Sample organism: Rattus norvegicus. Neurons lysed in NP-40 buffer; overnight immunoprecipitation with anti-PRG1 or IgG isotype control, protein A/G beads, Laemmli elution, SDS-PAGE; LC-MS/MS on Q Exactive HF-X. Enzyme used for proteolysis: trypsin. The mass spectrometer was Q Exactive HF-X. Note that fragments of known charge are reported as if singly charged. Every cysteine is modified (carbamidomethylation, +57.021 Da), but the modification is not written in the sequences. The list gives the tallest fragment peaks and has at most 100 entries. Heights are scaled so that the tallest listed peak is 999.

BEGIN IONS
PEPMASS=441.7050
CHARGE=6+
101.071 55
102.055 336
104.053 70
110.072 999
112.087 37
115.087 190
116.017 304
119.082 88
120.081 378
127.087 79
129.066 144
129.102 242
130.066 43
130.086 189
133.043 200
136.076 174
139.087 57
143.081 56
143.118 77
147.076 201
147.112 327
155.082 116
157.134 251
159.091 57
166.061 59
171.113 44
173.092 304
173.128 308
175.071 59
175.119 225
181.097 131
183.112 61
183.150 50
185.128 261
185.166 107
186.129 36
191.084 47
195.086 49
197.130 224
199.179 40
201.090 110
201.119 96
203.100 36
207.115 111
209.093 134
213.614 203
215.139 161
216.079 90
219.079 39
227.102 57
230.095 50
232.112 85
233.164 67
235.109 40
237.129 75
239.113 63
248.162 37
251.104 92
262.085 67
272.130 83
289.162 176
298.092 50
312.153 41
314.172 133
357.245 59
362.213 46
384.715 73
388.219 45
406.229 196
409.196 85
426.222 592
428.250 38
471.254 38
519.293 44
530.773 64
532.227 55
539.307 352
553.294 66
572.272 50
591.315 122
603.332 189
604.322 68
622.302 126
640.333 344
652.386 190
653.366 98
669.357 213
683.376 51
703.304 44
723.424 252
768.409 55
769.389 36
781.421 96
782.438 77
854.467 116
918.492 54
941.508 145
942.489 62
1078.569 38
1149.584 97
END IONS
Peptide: IAEPCTCVHCHTTHSMALIHNR
P(correct): 99%
Modified residues: only the fixed ones; Mass error: -0.6 ppm; Matched intensity: 38%; Bond coverage: 12 of 21; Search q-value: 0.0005; Precursor neutral mass: 2644.186 Da; Stretches of unproven order: I1-A2, P4-V8, H9-T13
Matched peaks: imm H at 110.072, y3 at 426.222, y4 at 539.307, imm E at 102.055, b2 at 185.128, y6 at 723.424, a2 at 157.134, y1 at 175.119, y3 2+ at 213.614, imm C(cam) at 133.043, y5 at 652.386, y2 at 289.162, y8 at 941.508, b3 at 314.172, y7 at 854.467, y3-NH3 at 409.196, imm M at 104.053, y9-H2O 2+ at 530.773, y14 3+ at 572.272, y6 2+ at 362.213, y8 2+ at 471.254, y9 at 1078.569, imm R-NH3 at 112.087, b2 isotope at 186.129